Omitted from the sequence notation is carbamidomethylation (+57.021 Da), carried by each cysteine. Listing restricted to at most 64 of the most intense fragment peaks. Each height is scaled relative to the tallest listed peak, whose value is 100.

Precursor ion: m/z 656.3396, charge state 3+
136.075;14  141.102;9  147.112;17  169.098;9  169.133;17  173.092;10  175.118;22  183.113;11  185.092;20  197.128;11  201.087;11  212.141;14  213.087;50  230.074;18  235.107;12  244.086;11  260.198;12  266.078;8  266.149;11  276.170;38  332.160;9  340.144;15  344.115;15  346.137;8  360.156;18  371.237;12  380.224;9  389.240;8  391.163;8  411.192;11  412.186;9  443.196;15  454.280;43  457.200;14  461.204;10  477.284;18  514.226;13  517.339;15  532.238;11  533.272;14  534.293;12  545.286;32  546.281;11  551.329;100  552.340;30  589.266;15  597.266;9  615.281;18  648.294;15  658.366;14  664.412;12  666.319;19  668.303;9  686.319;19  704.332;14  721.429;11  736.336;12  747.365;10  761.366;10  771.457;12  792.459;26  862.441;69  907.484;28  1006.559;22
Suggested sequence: SAPDFTATAVVDGAFKEIK
Match probability: 0.90
Modifications: none | Monoisotopic mass: 1966.0048 Da | Precursor mass error: -4.0 ppm | Share of listed intensity explained: 12% | Bond coverage: 8 of 18 | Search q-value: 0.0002 | Measured neutral mass: 1965.997 Da
Ion assignments:
147.11  y1
260.20  y2
389.24  y3
517.34  y4
664.41  y5
792.46  y7
907.48  y8
1006.56  y9

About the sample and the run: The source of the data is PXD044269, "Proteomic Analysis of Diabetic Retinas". The origin of the sample is Mus musculus. Sample conditions: strain: C57BL/6J; material: retina; extract: global proteome (no glycan enrichment). Proteolytic enzyme: trypsin. Fragmentation by HCD; spectra measured on LTQ Orbitrap Velos.